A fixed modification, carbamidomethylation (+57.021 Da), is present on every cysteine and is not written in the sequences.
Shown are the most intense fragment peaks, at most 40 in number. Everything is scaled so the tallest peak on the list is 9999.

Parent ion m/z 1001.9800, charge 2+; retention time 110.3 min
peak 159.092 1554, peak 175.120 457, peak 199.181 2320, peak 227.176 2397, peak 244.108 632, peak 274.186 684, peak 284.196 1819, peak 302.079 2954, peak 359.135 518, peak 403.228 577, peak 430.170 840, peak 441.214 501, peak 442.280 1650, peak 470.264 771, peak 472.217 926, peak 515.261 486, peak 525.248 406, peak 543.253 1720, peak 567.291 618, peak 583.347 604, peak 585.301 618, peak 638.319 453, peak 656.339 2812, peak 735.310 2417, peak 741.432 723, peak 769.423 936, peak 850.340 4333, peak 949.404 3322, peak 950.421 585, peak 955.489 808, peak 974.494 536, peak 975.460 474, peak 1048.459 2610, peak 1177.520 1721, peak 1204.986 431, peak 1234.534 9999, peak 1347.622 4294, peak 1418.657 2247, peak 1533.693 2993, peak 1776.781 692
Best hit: ILGWDALGEVVDCGDEVR
Match confidence: 0.99
Mods: only the fixed ones
Monoisotopic mass: 2001.9466 Da
Share of listed intensity explained: 82%
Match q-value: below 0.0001
Organism: Liquorilactobacillus hordei
Fragment ions: imm W 159.092, y1 175.120, a2 199.181, b2 227.176, int GW 244.108, y2 274.186, b3 284.196, int GWD 359.135, y3 403.228, int GWDA 430.170, int LGWD 472.217, b5-H2O 567.291, b5 585.301, b6 656.339, y6 735.310, a7 741.432, b7 769.423, y7 850.340, y8 949.404, b9 955.489, y9 1048.459, y10 1177.520, y11 1234.534, y12 1347.622, y13 1418.657, y14 1533.693, y16 1776.781

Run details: Sample conditions: organism: Liquorilactobacillus hordei; strain: TMW 1.1822; material: whole culture cells; treatment: none (single culture); time: 10 hour; medium: water kefir medium. Enzyme: trypsin. Which instrument and fragmentation? Q Exactive HF and HCD.